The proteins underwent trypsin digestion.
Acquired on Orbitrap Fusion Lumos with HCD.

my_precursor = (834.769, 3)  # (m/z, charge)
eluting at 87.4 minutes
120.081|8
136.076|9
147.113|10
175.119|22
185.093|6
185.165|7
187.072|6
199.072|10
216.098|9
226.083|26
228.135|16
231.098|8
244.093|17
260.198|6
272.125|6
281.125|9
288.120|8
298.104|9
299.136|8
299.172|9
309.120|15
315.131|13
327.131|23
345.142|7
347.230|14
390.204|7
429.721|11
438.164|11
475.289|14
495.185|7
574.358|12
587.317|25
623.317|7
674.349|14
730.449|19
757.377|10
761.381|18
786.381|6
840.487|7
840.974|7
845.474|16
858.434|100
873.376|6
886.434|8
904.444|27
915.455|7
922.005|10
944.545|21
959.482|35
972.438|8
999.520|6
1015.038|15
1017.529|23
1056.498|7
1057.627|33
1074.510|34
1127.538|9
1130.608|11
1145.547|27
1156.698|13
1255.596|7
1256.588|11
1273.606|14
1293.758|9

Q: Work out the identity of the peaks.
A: {"175.12": "y1", "587.32": "y5", "674.35": "y6", "761.38": "y7", "858.43": "y8", "429.72": "y8^2", "959.48": "y9", "1074.51": "y10", "1145.55": "y11", "1273.61": "y12", "299.17": "b3", "757.38": "b7", "904.44": "b8", "1017.53": "b9", "1130.61": "b10", "1056.50": "y10-18", "1127.54": "y11-18", "1255.60": "y12-18", "1256.59": "y12-17", "886.43": "b8-18", "999.52": "b9-18", "185.09": "int PS", "187.07": "int AD", "228.14": "int VQ", "272.13": "int PSS", "288.12": "int ADT", "315.13": "int GQE", "327.13": "int QES-18", "345.14": "int QES", "390.20": "int LEF", "120.08": "imm. F"}

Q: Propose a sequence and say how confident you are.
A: {"IGQESLEFILVQADTPSSPSIDR": "confident, 99%"}

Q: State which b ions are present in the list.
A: b3, b7, b8, b9 and b10.